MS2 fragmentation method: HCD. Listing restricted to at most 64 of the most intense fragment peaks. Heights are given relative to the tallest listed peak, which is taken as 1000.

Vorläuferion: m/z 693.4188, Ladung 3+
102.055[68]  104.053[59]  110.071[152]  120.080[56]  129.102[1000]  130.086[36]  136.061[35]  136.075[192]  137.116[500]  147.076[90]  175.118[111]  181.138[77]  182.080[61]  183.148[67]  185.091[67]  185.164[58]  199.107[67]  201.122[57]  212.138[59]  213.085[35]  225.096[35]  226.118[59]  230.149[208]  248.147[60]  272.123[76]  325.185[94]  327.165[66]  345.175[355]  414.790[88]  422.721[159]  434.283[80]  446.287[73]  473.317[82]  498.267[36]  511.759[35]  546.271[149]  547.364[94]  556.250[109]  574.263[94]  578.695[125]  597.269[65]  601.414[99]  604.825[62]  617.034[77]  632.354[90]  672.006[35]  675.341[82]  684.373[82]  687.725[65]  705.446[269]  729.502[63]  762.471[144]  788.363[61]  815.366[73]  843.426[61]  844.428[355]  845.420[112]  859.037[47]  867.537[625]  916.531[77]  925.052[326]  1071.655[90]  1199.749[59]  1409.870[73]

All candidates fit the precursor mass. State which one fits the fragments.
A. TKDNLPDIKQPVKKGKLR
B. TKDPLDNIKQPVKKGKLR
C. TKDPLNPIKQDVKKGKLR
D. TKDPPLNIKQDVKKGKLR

(C)

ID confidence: very strong, 99%
Assigned peaks:
| m/z | ion |
|---|---|
| 175.12 | y1 |
| 212.14 | b2-H2O |
| 230.15 | b2 |
| 325.19 | internal PLN |
| 327.17 | b3-H2O |
| 345.18 | b3 |
| 414.79 | y7²⁺ |
| 473.32 | y4 |
| 578.70 | y15³⁺ |
| 601.41 | y5 |
| 617.03 | y16³⁺ |
| 705.45 | y12²⁺ |
| 729.50 | y6 |
| 762.47 | y13²⁺ |
| 859.04 | y15-NH3²⁺ |
| 867.54 | y15²⁺ |
| 916.53 | y16-NH3²⁺ |
| 925.05 | y16²⁺ |
| 1071.66 | y9 |
| 1199.75 | y10 |
| 1409.87 | y12 |